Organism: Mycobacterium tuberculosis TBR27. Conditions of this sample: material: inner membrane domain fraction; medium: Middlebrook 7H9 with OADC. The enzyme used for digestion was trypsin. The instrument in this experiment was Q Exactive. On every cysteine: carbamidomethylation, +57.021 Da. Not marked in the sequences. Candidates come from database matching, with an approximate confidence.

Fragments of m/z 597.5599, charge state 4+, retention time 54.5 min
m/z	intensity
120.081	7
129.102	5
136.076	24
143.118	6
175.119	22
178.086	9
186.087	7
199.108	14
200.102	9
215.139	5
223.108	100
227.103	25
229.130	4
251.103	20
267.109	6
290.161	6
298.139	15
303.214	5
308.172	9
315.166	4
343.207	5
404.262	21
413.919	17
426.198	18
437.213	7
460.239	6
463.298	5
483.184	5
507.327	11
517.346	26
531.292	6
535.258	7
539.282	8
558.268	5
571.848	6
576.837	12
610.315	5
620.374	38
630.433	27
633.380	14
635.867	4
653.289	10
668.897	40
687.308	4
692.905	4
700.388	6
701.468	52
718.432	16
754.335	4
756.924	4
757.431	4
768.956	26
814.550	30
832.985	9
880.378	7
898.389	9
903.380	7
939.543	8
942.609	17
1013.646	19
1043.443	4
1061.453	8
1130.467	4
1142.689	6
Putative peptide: SYGLHETDTGSPEAQIALLTKR, probability 0.99
Elemental formula: C103H167N29O36
Protein: Small ribosomal subunit protein uS15 (rpsO, P9WH55)
Position in protein: 14-35
Organism: Mycobacterium tuberculosis
Order not fixed by the main ion series: S1-Y2, G3-H5, T7-D8, T9-G10
Annotated peaks:
175.119  y1+
303.214  y2+
404.262  y3+
517.346  y4+
630.433  y5+
701.468  y6+
814.550  y7+
942.609  y8+
1013.646  y9+
507.327  y9++
1142.689  y10+
571.848  y10++
620.374  y11++
413.919  y11+++
251.103  b2+
558.268  b5+
687.308  b6+
903.380  b8+
1061.453  b10+
463.298  y8-NH3++
1043.443  b10-H2O+
1130.467  b11-H2O+
223.108  a2+
199.108  PE-CO internal
200.102  AQ internal
215.139  LT internal
227.103  PE internal
267.109  HE internal
298.139  PEA internal
308.172  GLH internal
426.198  PEAQ internal
437.213  GLHE internal
483.184  HETD internal
539.282  PEAQI internal
610.315  PEAQIA internal
136.076  imm(Y)